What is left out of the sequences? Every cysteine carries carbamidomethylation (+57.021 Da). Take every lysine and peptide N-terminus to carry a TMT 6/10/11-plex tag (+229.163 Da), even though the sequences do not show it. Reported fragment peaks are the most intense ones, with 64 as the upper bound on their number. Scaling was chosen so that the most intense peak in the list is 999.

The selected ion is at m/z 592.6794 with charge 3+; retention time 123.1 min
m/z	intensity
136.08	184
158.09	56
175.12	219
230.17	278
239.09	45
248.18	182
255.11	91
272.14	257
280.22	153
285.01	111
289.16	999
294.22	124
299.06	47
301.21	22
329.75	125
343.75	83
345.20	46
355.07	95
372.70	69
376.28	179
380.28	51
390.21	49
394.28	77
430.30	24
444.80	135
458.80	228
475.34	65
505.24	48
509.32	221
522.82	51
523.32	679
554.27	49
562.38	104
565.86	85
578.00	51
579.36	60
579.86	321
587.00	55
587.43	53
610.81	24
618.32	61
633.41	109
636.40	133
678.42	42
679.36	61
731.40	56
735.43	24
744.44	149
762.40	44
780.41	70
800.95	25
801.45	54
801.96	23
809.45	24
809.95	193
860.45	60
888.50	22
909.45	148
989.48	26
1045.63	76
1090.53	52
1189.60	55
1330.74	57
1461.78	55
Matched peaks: y1+ (175.12), y2+ (289.16), y4+ (505.24), y5+ (618.32), y6+ (731.40), y7+ (860.45), y8+ (989.48), y9+ (1090.53), y10+ (1189.60), b1+ (587.43), b1++ (294.22), b2++ (343.75), b3++ (394.28), b4++ (458.80), b5+ (1045.63), b5++ (523.32), b6++ (579.86), b7++ (636.40), b9++ (744.44), y1-NH3+ (158.09), y2-NH3+ (272.14), b9-H2O++ (735.43), precursor-NH3+++ (587.00), intact tag (230.17)
Peptide call: KVTEELLTDNR
Probability: 0.99
Calculated mass: 1775.0195 Da; Precursor mass error: -1.7 ppm; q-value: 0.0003; From protein: Signal recognition particle subunit SRP68 (SRP68, Q9UHB9); Taxon: Homo sapiens; Observed mass: 1775.016 Da; Order not shown by the fragments: T8-D9

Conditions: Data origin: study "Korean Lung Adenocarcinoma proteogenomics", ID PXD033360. Species of origin: Homo sapiens. Sample conditions: material: lung tissue; clinical group: never-smoker lung adenocarcinoma without EGFR or ALK alteration; extract: tryptic peptides, high-pH reversed-phase fraction, global proteome; fraction: 18. The proteins had been digested by trypsin. Instrument: Q Exactive (fragmentation by HCD).